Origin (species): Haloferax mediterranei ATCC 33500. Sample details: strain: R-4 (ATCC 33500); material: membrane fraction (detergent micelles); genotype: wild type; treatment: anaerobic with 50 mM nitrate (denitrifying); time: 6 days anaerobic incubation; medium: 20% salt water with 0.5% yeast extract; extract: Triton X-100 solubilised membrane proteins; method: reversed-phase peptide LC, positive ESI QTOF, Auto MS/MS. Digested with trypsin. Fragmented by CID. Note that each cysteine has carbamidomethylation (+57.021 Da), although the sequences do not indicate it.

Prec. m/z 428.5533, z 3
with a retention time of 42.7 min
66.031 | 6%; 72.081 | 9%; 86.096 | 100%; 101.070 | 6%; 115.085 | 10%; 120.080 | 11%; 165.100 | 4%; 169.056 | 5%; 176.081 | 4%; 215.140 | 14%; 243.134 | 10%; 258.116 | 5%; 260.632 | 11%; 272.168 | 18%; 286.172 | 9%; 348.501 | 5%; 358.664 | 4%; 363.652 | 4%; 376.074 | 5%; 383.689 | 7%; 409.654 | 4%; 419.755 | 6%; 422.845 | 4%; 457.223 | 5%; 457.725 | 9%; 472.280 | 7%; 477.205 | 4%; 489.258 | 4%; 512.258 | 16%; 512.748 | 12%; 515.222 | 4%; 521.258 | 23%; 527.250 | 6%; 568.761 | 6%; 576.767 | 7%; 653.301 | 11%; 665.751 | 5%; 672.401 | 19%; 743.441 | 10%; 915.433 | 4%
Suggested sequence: LEQFLDEHPR, 99%
Chemical formula: C57H86N16O18 | Precursor error: +5.8 ppm | Share of listed intensity explained: 60% | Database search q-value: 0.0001 | Observed mass: 1282.638 Da | Order not shown by the fragments: L1-E2, D6-H8, P9-R10
Peak identities:
272.168,y2
653.301,y5
383.689,y6 2+
457.223,y7 2+
521.258,y8 2+
243.134,b2
260.632,y4-H2O 2+
512.258,y8-H2O 2+
512.748,y8-NH3 2+
576.767,y9-H2O 2+
215.140,a2
86.096,imm(L/I)
101.070,imm(Q)
120.080,imm(F)